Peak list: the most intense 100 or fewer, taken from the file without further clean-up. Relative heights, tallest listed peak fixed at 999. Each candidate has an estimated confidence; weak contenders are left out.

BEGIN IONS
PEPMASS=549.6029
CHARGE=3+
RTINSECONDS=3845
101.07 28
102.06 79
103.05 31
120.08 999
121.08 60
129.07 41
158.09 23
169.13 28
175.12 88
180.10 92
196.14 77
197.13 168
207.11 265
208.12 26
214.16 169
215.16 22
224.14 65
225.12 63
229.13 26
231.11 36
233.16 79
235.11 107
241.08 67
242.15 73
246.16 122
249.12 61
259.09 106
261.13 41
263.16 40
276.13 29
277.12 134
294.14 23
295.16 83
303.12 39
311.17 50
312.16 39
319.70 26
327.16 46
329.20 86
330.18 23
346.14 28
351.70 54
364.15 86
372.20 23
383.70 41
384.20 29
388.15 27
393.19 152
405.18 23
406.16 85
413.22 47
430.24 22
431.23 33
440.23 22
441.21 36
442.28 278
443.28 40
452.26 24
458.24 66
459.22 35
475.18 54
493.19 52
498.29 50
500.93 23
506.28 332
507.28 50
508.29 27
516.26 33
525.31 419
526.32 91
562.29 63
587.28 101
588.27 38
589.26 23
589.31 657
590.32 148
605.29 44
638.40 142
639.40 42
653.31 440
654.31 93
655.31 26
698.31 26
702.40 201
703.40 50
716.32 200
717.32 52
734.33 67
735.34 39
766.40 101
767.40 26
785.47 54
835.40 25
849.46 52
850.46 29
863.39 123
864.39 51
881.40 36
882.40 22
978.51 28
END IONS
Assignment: QLSFEEFIM[Oxidation]LM[Oxidation]AR [secure]
PTMs: oxidation on M9 and oxidation on M11; Chemical formula: C73H115N17O22S2; Share of listed intensity explained: 76%; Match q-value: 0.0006; Taxon: Homo sapiens; Precursor neutral mass: 1645.787 Da; Stretches of unproven order: Q1-L2, S3-E5
Explained peaks: 175.12 y1, 246.16 y2, 393.19 y3, 506.28 y4, 653.31 y5, 327.16 y5²⁺, 766.40 y6, 383.70 y6²⁺, 242.15 b2, 605.29 b5, 734.33 b6, 881.40 b7, 158.09 y1-NH3, 229.13 y2-NH3, 442.28 y4-CH4SO, 589.31 y5-CH4SO, 295.16 y5-CH4SO²⁺, 702.40 y6-CH4SO, 351.70 y6-CH4SO²⁺, 849.46 y7-CH4SO, 978.51 y8-CH4SO, 224.14 b2-H2O, 225.12 b2-NH3, 311.17 b3-H2O, 312.16 b3-NH3, 458.24 b4-H2O, 459.22 b4-NH3, 587.28 b5-H2O, 716.32 b6-H2O, 863.39 b7-H2O, 101.07 a1, 214.16 a2, 207.11 int. SF-CO, 235.11 int. SF, 241.08 int. EE-H2O, 249.12 int. FE-CO, 259.09 int. EE, 261.13 int. IM[Oxidation], 277.12 int. FE, 346.14 int. SFE-H2O, 364.15 int. SFE, 388.15 int. FEE-H2O, 406.16 int. FEE, 493.19 int. SFEE, 102.06 immonium E, 120.08 immonium F, 121.08 immonium F iso1, 208.12 int. SF-CO iso1, 215.16 a2 iso1, 384.20 y6²⁺ iso1, 443.28 y4-CH4SO iso1, 507.28 y4 iso1, 590.32 y5-CH4SO iso1, 654.31 y5 iso1, 703.40 y6-CH4SO iso1, 717.32 b6-H2O iso1, 735.34 b6 iso1, 767.40 y6 iso1, 850.46 y7-CH4SO iso1, 864.39 b7-H2O iso1, 882.40 b7 iso1

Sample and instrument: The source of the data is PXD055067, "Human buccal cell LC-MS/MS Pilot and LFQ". The sample was prepared from Homo sapiens. Experimental condition: material: buccal epithelial cells; clinical group: healthy control. For digestion, trypsin was used. The measurements used Q Exactive HF-X as the mass spectrometer and HCD for fragmentation.